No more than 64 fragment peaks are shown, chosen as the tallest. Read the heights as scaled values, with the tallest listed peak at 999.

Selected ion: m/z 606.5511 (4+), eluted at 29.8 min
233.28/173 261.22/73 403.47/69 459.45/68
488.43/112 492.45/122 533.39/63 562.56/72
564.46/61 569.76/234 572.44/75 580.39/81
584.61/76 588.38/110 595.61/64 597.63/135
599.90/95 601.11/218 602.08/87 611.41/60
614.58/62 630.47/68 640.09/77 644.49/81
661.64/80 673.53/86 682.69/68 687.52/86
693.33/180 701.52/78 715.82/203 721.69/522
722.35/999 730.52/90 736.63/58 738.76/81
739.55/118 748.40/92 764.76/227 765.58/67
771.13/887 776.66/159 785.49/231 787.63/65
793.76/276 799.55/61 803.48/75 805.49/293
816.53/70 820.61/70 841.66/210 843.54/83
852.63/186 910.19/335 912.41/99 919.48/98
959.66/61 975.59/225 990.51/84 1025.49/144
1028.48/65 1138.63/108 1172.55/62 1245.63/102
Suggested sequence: LFSGTVHEGDELYGIGSQKTER, probability 99%
Modified residues: none; Molecular formula: C105H163N29O37; Mass error: -0.5 ppm; Share of listed intensity explained: 44%; Stretches of unproven order: S3-T5, E8-E11, G14-I15, K19-R22
Peak annotations:
233.28/173 [a2] 261.22/73 [b2] 403.47/69 [y7++] 459.45/68 [unassigned]
488.43/112 [y9++ or b5-H2O] 492.45/122 [unassigned] 533.39/63 [y4] 562.56/72 [unassigned]
564.46/61 [unassigned] 569.76/234 [y10++] 572.44/75 [unassigned] 580.39/81 [unassigned]
584.61/76 [unassigned] 588.38/110 [unassigned] 595.61/64 [unassigned] 597.63/135 [unassigned]
599.90/95 [unassigned] 601.11/218 [unassigned] 602.08/87 [unassigned] 611.41/60 [unassigned]
614.58/62 [unassigned] 630.47/68 [unassigned] 640.09/77 [y17+++] 644.49/81 [unassigned]
661.64/80 [y5] 673.53/86 [unassigned] 682.69/68 [unassigned] 687.52/86 [unassigned]
693.33/180 [unassigned] 701.52/78 [unassigned] 715.82/203 [unassigned] 721.69/522 [y20+++]
722.35/999 [unassigned] 730.52/90 [y6-H2O] 736.63/58 [unassigned] 738.76/81 [unassigned]
739.55/118 [y13-H2O++] 748.40/92 [y6] 764.76/227 [unassigned] 765.58/67 [unassigned]
771.13/887 [y21+++] 776.66/159 [unassigned] 785.49/231 [unassigned] 787.63/65 [unassigned]
793.76/276 [unassigned] 799.55/61 [unassigned] 803.48/75 [unassigned] 805.49/293 [y7]
816.53/70 [unassigned] 820.61/70 [unassigned] 841.66/210 [y15++] 843.54/83 [a8]
852.63/186 [unassigned] 910.19/335 [y16++] 912.41/99 [unassigned] 919.48/98 [unassigned]
959.66/61 [y17++] 975.59/225 [y9] 990.51/84 [unassigned] 1025.49/144 [b10-H2O]
1028.48/65 [unassigned] 1138.63/108 [y10] 1172.55/62 [b11] 1245.63/102 [unassigned]

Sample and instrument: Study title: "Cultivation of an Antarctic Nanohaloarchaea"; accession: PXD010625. Experimental condition: run type: fraction series; organism: Candidatus Nanohaloarchaeum antarcticus with Halorubrum lacusprofundi (enrichment co-culture); material: cells (whole cell protein extract); extract: SDS-PAGE gel slice, in-gel trypsin digest; fraction: gel slice below 52 kDa. Cleavage enzyme: trypsin. Acquired on Orbitrap Fusion Lumos. Low-resolution MS/MS; allow 0.5 m/z on fragment masses.